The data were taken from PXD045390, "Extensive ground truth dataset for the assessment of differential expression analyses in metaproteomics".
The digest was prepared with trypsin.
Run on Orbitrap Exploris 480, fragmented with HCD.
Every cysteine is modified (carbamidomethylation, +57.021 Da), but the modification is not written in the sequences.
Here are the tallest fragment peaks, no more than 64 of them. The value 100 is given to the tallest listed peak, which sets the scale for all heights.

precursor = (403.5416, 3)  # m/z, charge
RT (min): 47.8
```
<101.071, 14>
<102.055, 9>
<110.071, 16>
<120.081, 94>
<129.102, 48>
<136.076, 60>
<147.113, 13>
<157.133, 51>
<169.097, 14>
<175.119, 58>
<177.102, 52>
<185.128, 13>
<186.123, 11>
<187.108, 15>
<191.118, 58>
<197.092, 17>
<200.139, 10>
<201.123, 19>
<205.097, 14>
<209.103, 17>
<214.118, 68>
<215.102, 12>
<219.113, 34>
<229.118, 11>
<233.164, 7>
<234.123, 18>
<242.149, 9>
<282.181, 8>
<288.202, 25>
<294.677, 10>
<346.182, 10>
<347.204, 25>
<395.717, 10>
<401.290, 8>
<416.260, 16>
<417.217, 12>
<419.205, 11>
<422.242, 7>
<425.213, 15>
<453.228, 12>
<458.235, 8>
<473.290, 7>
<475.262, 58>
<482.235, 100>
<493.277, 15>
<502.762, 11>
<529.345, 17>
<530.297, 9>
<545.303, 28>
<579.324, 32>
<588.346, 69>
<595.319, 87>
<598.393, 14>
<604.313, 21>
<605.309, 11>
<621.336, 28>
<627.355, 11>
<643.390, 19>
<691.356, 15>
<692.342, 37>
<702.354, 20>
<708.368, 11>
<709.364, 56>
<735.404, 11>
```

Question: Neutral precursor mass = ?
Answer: First m/z − 1.00728, then × 3: 1207.603 Da.

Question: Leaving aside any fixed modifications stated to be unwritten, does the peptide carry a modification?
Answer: Yes, this peptide has oxidation on M10.

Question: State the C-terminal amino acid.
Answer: R = arginine.

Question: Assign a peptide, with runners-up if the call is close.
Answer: GFVDVSGKPM[Oxidation]R - firm, 99%

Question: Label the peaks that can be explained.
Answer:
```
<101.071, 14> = unassigned
<102.055, 9> = unassigned
<110.071, 16> = unassigned
<120.081, 94> = imm(F)
<129.102, 48> = unassigned
<136.076, 60> = unassigned
<147.113, 13> = unassigned
<157.133, 51> = unassigned
<169.097, 14> = unassigned
<175.119, 58> = y1
<177.102, 52> = a2
<185.128, 13> = unassigned
<186.123, 11> = unassigned
<187.108, 15> = unassigned
<191.118, 58> = unassigned
<197.092, 17> = unassigned
<200.139, 10> = unassigned
<201.123, 19> = unassigned
<205.097, 14> = b2
<209.103, 17> = unassigned
<214.118, 68> = unassigned
<215.102, 12> = unassigned
<219.113, 34> = unassigned
<229.118, 11> = unassigned
<233.164, 7> = unassigned
<234.123, 18> = unassigned
<242.149, 9> = unassigned
<282.181, 8> = unassigned
<288.202, 25> = unassigned
<294.677, 10> = unassigned
<346.182, 10> = y6^2
<347.204, 25> = unassigned
<395.717, 10> = y7^2
<401.290, 8> = unassigned
<416.260, 16> = unassigned
<417.217, 12> = unassigned
<419.205, 11> = y3
<422.242, 7> = unassigned
<425.213, 15> = unassigned
<453.228, 12> = y8^2
<458.235, 8> = unassigned
<473.290, 7> = unassigned
<475.262, 58> = unassigned
<482.235, 100> = unassigned
<493.277, 15> = unassigned
<502.762, 11> = y9^2
<529.345, 17> = unassigned
<530.297, 9> = unassigned
<545.303, 28> = unassigned
<579.324, 32> = unassigned
<588.346, 69> = unassigned
<595.319, 87> = unassigned
<598.393, 14> = unassigned
<604.313, 21> = unassigned
<605.309, 11> = unassigned
<621.336, 28> = unassigned
<627.355, 11> = y6-64
<643.390, 19> = unassigned
<691.356, 15> = y6
<692.342, 37> = unassigned
<702.354, 20> = unassigned
<708.368, 11> = unassigned
<709.364, 56> = unassigned
<735.404, 11> = unassigned
```

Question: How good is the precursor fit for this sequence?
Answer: The m/z should be 403.5413 in theory, so the error is +0.8 ppm.

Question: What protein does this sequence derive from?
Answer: Cobalamin biosynthesis protein (cobW, Q1MFF3, Rhizobium johnstonii), residues 290 to 300; the same sequence is also encoded elsewhere (other genes: 8).

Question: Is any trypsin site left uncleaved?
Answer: None present.